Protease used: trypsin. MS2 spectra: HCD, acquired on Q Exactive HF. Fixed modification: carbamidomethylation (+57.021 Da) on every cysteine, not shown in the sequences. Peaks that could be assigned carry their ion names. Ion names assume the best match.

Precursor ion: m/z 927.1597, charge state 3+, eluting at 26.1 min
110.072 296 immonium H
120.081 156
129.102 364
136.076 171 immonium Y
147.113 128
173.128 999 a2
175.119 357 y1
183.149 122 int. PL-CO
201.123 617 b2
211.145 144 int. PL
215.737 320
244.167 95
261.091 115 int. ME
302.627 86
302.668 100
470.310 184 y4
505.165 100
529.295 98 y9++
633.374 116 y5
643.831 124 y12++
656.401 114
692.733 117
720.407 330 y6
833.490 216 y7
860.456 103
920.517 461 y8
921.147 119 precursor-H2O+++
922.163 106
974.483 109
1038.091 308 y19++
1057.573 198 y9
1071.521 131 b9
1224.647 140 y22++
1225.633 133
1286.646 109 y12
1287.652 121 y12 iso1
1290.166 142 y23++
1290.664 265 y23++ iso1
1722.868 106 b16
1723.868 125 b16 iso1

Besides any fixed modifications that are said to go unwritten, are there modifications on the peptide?
No reportable modification.

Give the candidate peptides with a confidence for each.
1. TVMEEDPLRPLVLGGDHSISYPVVR - secure, 99%

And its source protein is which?
Arginase 1, mitochondrial (LOC100821269, I1IVW5), residues 145 to 169.